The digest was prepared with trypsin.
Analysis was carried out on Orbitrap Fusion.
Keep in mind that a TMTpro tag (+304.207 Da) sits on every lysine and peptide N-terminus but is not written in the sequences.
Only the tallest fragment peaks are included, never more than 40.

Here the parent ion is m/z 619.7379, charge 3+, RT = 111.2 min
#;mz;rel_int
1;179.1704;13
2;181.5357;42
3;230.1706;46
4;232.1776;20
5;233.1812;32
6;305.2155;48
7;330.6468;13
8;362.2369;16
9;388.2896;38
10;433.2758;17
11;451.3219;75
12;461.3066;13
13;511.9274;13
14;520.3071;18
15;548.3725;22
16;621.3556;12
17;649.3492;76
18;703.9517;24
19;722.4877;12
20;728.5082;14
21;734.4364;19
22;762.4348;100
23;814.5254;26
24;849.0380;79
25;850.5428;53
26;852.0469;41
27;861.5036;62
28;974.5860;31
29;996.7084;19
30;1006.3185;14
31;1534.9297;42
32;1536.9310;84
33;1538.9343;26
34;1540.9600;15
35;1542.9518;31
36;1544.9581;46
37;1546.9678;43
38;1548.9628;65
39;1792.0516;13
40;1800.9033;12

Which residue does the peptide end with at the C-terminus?
Lysine (K)

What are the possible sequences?
GASEIVLKK - very strong, 99%

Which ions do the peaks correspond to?
762.4348 b5; 649.3492 b4; 451.3219 y1; 861.5036 b6; 305.2155 tag ion; 974.5860 b7; 703.9517 b8++; 734.4364 a5; 996.7084 y3; 520.3071 b3; 433.2758 b2; 362.2369 b1; 621.3556 a4

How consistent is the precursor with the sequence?
m/z (calc) = 619.7378; error = +0.1 ppm.

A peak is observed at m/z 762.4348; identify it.
Assignment for m/z 762.4348: b5, i.e. the first 5 residues (GASEI), charge 1+.